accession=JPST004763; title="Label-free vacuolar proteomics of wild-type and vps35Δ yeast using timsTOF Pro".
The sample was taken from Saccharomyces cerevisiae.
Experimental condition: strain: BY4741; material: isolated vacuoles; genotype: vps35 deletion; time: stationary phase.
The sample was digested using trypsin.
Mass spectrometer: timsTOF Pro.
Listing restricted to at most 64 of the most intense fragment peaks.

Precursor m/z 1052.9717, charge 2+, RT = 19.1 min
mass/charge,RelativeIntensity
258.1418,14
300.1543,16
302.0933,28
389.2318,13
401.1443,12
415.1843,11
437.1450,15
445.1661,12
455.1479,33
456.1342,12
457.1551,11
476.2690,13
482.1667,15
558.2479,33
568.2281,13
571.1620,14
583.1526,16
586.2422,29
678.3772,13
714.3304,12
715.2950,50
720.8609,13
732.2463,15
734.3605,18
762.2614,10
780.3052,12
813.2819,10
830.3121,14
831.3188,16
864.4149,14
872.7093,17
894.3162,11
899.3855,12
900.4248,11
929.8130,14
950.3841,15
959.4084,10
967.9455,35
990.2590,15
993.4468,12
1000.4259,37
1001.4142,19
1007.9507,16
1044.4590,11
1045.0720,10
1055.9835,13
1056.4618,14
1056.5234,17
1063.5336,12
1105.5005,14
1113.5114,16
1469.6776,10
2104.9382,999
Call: GNDGEIEDGILEEEESLEK (90%)
Modified residues: none
Molecular formula: C86H137N21O40
Calculated mass: 2103.9332 Da
Explained intensity: 71%
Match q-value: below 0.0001
Source protein: Ino eighty subunit 2 (IES2, P40154)
Residues: 114-132
Taxon: Saccharomyces cerevisiae
Precursor neutral mass: 2103.929 Da
Ions assigned:
258.14: y2-H2O
389.23: y3
455.15: b5-H2O
456.13: b5-NH3
476.27: y4
558.25: a6
568.23: b6-H2O
586.24: b6
715.30: b7
734.36: y6
813.28: b8-NH3
830.31: b8
1000.43: b10
1044.46: parent-NH3²⁺
1113.51: b11
2104.94: parent